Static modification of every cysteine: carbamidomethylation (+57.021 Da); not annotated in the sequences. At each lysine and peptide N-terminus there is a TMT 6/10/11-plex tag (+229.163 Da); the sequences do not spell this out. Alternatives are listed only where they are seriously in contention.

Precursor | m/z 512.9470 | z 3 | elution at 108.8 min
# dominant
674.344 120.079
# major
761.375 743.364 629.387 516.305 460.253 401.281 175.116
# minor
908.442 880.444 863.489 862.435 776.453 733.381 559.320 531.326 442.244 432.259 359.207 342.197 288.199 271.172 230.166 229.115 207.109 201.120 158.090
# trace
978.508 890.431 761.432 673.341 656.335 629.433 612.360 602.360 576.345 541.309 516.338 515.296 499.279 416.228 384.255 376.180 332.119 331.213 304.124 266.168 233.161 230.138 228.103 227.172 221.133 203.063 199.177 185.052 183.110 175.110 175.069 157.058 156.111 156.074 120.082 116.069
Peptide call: ETVDSFLDLLR
Match confidence: almost certain, 99%
Chemical formula: C66[13C]4H114N15[15N]O22; Monoisotopic mass: 1535.8398 Da; Error: -13.4 ppm; Explained intensity: 91%; Bonds covered: 10 of 10; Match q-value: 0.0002; From protein: Neutral amino acid transporter A (Slc1a4, O35874); Residues whose order the peaks leave open: none
Labelled peaks: 120.079: imm. F | 674.344: b4 | 516.305: y4 | 629.387: y5 | 401.281: y3 | 460.253: b2 | 761.375: b5 | 175.116: y1 | 743.364: b5-H2O | 359.207: b1 | 559.320: b3 | 271.172: y2-NH3 | 229.115: int(LD) | 201.120: int(TV) | 288.199: y2 | 733.381: a5 | 776.453: y6 | 432.259: a2 | 863.489: y7 | 531.326: a3 | 908.442: b6 | 880.444: a6 | 158.090: y1-NH3 | 442.244: b2-H2O | 342.197: int(LDL) | 230.166: whole tag | 199.177: int(LL-CO) | 890.431: b6-H2O | 331.213: a1 | 656.335: b4-H2O | 978.508: y8 | 499.279: y4-NH3 | 185.052: int(DS-H2O) | 612.360: y5-NH3 | 175.069: int(DS-CO) | 376.180: int(FLD) | 541.309: b3-H2O | 203.063: int(DS) | 183.110: int(TV-H2O) | 227.172: int(LL) | 384.255: y3-NH3

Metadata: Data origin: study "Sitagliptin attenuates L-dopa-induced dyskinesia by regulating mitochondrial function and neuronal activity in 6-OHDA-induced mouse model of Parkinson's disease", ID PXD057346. Sample origin: Mus musculus. The study tests whether sitagliptin, an antidiabetic drug, reduces L-dopa-induced dyskinesia in a mouse model of Parkinson's disease made by unilateral 6-OHDA lesion. Lesioned mice received L-dopa with vehicle or with sitagliptin for 11 days, and striatal proteomes were compared by TMT 11-plex labelling with high-pH fractionation. Sample conditions: run type: fraction series; material: striatum; mixed conditions: vehicle + L-dopa and sitagliptin + L-dopa; fraction: fraction 05. Protease used: trypsin. Fragmentation: HCD; instrument: Orbitrap Exploris 240.